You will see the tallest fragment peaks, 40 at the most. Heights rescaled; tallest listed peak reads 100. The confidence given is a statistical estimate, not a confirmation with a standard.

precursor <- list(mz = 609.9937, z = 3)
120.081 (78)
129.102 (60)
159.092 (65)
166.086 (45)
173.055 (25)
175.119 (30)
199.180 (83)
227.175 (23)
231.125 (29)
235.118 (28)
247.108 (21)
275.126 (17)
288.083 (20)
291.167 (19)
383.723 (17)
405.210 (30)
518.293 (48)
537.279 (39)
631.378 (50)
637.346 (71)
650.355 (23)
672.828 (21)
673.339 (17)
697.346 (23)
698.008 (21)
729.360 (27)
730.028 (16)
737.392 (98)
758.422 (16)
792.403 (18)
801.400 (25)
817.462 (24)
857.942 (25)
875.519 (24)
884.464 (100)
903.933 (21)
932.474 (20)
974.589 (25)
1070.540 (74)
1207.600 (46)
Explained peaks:
y1 +R 175.119
y4 +FNT 537.279
y5 +L 650.355
y6 +S 737.392
y7 +F 884.464
y8 +W 1070.540
y9 +H 1207.600
y10^2 +H 672.828
y12^2 +EK 801.400
y13^2 +L 857.942
b2 +LL 227.175
y12-H2O^2 792.403
b10-H2O^2 637.346
a2 199.180
HH internal 275.126
Imm-F 120.081
Imm-W 159.092
Peptide call: LLEKHHWFSLFNTR (99%)
Modified residues: none; Calculated mass: 1826.9580 Da; Intensity explained: 57%; Backbone bonds with an ion: 10 of 13; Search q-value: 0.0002; Residues whose order the peaks leave open: E3-K4, F11-T13
Probably mixed in: DGDDWILNGSK (2+), giving b2 173.055, b3 288.083, y3 291.167, y4 405.210, y5 518.293, y6 631.378

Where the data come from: The peptides come from proteins digested with trypsin. Acquisition was done on Q Exactive HF.